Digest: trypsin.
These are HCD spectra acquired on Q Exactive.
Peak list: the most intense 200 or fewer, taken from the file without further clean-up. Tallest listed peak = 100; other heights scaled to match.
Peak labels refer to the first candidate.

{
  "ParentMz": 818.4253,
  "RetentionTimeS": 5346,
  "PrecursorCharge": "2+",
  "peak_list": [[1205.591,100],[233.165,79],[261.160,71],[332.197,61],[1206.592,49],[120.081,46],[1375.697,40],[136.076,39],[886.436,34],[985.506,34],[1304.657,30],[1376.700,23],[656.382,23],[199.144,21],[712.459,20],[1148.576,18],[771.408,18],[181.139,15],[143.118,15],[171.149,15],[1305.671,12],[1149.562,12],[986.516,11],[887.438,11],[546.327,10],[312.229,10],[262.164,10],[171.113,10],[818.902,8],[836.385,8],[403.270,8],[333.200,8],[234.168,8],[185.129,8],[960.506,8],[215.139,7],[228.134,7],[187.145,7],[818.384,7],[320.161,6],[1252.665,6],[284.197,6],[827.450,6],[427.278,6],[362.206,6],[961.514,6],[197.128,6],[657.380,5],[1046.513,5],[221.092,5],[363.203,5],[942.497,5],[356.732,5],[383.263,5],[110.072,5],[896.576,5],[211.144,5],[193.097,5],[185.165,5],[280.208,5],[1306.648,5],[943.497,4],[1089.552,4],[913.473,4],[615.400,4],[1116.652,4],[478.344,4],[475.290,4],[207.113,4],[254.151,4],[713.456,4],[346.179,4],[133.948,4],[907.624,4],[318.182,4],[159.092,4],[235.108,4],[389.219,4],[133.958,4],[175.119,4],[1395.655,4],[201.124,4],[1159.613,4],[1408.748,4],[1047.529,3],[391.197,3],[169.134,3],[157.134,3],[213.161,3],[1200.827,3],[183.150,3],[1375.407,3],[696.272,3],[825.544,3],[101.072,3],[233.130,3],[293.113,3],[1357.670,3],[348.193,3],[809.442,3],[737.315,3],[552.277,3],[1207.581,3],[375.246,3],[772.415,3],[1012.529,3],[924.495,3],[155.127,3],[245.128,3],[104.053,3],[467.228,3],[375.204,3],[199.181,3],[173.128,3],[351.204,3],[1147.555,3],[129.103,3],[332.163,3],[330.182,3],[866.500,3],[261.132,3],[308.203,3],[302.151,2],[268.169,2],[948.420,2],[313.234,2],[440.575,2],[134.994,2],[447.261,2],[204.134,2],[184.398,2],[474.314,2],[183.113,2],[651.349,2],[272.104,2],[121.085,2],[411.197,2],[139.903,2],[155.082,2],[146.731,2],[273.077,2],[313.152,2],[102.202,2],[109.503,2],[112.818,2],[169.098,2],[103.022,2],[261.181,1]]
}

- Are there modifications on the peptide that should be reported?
  Reportable modification: yes; a heavy SILAC label on R14.

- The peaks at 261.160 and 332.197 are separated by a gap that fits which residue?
  Here the gap is 71.037, a match for alanine (A) with its residue mass of 71.037.

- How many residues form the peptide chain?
  The peptide is 14 residues long.

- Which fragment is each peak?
  y1	181.139
y2	280.208
y3	427.278
y5	656.382
y6	771.408
y7	886.436
y8	985.506
y9	1148.576
y10	1205.591
y11	1304.657
y12	1375.697
b2	261.160
b3	332.197
b6	651.349
a2	233.165
int(AV-28)	143.118
int(IA-28)	157.134
int(AV)	171.113
int(IA)	185.129
int(GY-28)	193.097
int(GY)	221.092
int(AVG)	228.134
int(IAV)	284.197
int(VGY)	320.161
int(QFV)	375.204
int(AVGY)	391.197
Imm-Q	101.072
Imm-F	120.081
Imm-Y	136.076
Imm-F+i	121.085
a2+i	234.168
b2+i	262.164
b3+i	333.200
y5+i	657.380
y6+i	772.415
y7+i	887.438
y8+i	986.516
y10+i	1206.592
y11+i	1305.671
y12+i	1376.700

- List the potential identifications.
  FIAVGYVDDTQFVR(+6.02)
ID confidence: 99%